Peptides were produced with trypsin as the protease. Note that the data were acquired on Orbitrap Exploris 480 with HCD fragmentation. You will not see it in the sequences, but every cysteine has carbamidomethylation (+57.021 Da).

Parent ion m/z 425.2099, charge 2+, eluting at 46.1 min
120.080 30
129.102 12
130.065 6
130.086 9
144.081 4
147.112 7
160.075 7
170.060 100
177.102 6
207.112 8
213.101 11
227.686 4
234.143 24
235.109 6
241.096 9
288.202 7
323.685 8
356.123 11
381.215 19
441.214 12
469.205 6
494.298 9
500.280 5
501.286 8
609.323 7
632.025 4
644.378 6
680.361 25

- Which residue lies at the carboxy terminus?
  Serine, i.e. S.

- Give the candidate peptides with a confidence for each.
  1. FSSFFKS, 0.90

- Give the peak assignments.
  120.080 is Imm-F, 234.143 is y2, 381.215 is y3, 441.214 is a4, 207.112 is a2, 235.109 is b2, 469.205 is b4

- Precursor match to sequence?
  theoretical_mz=425.2107; error=-1.9 ppm.

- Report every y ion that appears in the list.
  y2 and y3.